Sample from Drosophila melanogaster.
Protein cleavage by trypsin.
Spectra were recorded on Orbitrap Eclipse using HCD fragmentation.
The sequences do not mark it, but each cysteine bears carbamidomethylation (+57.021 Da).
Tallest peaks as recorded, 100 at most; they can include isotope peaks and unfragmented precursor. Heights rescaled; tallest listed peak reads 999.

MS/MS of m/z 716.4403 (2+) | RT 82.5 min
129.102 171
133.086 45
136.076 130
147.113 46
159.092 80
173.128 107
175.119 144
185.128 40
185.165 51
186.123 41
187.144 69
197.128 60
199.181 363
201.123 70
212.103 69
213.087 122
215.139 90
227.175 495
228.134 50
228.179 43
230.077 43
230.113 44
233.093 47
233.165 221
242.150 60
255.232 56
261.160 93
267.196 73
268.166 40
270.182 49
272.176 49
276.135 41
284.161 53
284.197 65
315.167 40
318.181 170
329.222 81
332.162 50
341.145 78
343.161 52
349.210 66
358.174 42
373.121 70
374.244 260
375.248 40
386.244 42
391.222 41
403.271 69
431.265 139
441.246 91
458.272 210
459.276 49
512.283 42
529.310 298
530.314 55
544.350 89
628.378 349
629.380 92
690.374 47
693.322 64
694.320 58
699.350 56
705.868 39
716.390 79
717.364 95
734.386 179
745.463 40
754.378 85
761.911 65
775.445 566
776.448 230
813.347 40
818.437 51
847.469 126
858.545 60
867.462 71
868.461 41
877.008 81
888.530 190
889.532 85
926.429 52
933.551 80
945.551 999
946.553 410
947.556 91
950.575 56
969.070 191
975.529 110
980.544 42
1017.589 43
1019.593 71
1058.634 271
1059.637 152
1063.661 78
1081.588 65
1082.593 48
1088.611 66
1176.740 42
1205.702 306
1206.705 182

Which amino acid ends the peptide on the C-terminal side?
It is arginine (R).

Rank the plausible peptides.
LIFIGLFVAPSVR
P(correct): 0.99

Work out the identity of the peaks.
175.119 = y1 +R, 458.272 = y4 +PSV, 529.310 = y5 +A, 628.378 = y6 +V, 775.445 = y7 +F, 888.530 = y8 +L, 945.551 = y9 +G, 1058.634 = y10 +I, 1205.702 = y11 +F, 227.175 = b2 +LI, 374.244 = b3 +F, 544.350 = b5 +IG, 441.246 = y4-NH3, 512.283 = y5-NH3, 199.181 = a2, 233.165 = int IF-CO, 261.160 = int IF, 268.166 = int VAP, 284.161 = int PSV, 284.197 = int IGL, 318.181 = int FIG, 431.265 = int IFIG, 228.179 = b2 13C, 375.248 = b3 13C, 459.276 = y4 13C, 530.314 = y5 13C, 629.380 = y6 13C, 776.448 = y7 13C, 889.532 = y8 13C, 946.553 = y9 13C, 947.556 = y9 13C2, 1059.637 = y10 13C, 1206.705 = y11 13C

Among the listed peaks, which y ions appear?
y1, y4, y5, y6, y7, y8, y9, y10 and y11.